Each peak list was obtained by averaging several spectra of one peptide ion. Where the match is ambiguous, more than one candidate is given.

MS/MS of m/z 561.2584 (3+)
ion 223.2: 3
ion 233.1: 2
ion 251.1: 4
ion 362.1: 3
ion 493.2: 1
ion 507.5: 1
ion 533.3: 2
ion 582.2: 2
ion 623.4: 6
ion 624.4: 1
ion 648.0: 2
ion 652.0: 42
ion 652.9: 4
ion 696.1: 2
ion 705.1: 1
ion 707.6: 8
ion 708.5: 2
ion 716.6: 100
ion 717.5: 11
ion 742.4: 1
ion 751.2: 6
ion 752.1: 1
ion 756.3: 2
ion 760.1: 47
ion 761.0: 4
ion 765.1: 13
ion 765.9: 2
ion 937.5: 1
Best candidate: YSEGYPGARYYGGNK [90%]
Formula: C76H104N20O24 | Explained intensity: 79% | Cleavages seen: 4 of 14 | Order not shown by the fragments: Y5-K15
Fragment matches: 716.6 y13++ | 760.1 y14++ | 652.0 y12++ | 707.6 y13-H2O++ | 623.4 y11++ | 251.1 b2+ | 223.2 a2+ | 362.1 b3-H2O+ | 233.1 b2-H2O+ | 582.2 b5-H2O+

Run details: The sample under study is from Schizosaccharomyces pombe. Precursors were fragmented using CID. The fragment scans are low resolution (about ±0.5 m/z).